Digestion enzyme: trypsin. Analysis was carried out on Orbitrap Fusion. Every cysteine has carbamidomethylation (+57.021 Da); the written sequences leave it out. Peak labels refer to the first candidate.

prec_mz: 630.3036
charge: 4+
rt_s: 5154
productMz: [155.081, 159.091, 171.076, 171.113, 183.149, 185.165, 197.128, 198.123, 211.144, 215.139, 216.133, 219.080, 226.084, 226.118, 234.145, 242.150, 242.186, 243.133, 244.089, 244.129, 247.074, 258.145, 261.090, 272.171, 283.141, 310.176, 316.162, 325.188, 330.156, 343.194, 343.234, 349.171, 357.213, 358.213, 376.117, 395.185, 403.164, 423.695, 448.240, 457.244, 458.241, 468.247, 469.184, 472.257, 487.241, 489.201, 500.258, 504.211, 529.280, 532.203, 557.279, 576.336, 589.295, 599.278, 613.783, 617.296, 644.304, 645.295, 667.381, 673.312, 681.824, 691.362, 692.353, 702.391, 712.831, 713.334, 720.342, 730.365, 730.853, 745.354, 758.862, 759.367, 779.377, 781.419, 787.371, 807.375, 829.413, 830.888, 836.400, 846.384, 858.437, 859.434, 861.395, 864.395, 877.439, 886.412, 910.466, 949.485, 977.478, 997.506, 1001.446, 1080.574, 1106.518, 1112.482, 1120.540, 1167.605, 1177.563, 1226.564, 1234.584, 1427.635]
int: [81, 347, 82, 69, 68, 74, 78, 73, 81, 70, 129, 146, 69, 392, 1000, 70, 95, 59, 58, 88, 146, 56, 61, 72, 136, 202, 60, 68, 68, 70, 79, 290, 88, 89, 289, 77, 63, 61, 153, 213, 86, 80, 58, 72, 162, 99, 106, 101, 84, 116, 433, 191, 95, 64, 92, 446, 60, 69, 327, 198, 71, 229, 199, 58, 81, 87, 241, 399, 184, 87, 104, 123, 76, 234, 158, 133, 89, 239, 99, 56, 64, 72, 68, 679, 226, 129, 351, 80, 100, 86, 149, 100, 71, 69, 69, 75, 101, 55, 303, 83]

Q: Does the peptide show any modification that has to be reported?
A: No modifications to list.

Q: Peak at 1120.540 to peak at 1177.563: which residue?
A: Difference 57.023, in line with glycine (G) (residue mass 57.021).

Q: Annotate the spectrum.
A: 234.145 y2+, 349.171 y3+, 448.240 y4+, 576.336 y5+, 691.362 y6+, 877.439 y7+, 1120.540 y9+, 1177.563 y10+, 1234.584 y11+, 681.824 y12++, 487.241 y13+++, 758.862 y14++, 787.371 y15++, 830.888 y16++, 242.186 b2+, 357.213 b3+, 617.296 b5+, 858.437 b7+, 216.133 y2-H2O+, 859.434 y7-H2O+, 673.312 y12-NH3++, 886.412 y17-NH3++, 283.141 GPQ internal, 376.117 DME internal, 489.201 DMEI internal, 504.211 KDME internal, 529.280 WDKV internal, 159.091 W immonium, 759.367 y14++ 13C

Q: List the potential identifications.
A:
1. IKDMEIQSGGPQGGGWWDKVDSK	firm

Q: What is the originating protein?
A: 2,3,4,5-tetrahydropyridine-2,6-dicarboxylate N-succinyltransferase (dapD, Q5LN75, Ruegeria pomeroyi), residues 71 to 93.